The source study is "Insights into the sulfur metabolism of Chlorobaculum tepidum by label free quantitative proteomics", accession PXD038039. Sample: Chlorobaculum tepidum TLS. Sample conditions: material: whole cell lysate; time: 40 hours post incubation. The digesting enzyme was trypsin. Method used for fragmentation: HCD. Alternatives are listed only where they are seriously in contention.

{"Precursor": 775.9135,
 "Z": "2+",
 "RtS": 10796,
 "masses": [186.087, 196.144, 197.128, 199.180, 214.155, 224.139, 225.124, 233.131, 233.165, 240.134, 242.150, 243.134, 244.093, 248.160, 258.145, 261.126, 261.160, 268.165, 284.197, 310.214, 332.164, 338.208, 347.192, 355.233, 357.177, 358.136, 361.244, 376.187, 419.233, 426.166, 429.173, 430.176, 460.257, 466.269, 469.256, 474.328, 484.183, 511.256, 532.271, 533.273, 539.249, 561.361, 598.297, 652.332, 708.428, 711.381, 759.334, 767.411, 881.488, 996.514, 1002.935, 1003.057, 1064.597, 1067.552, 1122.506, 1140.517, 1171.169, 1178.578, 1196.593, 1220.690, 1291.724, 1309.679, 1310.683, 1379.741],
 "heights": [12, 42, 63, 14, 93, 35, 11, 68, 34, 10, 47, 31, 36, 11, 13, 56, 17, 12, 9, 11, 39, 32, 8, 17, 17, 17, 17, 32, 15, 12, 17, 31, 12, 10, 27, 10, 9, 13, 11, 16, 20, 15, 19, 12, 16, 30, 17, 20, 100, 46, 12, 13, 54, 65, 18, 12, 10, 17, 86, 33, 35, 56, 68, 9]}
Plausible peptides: {"QLIEADGLLEFFR": "99%"}
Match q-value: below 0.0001; Precursor neutral mass: 1549.812 Da; Order not shown by the fragments: Q1-L2, G7-L8, F11-R13
Ion assignments:
214.155,a2
224.139,b2-H2O
225.124,b2-NH3
242.150,b2
243.134,IE internal
244.093,ADG internal
284.197,GLL internal
338.208,b3-NH3
355.233,b3
357.177,ADGL internal
466.269,b4-H2O
469.256,y3
598.297,y4
652.332,b6-H2O
711.381,y5
881.488,y7
996.514,y8
1067.552,y9
1178.578,y10-H2O
1196.593,y10
1309.679,y11
1310.683,y11 M+1
Another precursor seems to contribute: M(+15.99)LAGVGGELFSLLTK, charge 2, m/z 776.42; its peaks: y2 248.160, b2 261.126, b3 332.164, y3 361.244, y4 474.328, y5 561.361, y6 708.428, y10 1064.597, y12 1220.690, y13 1291.724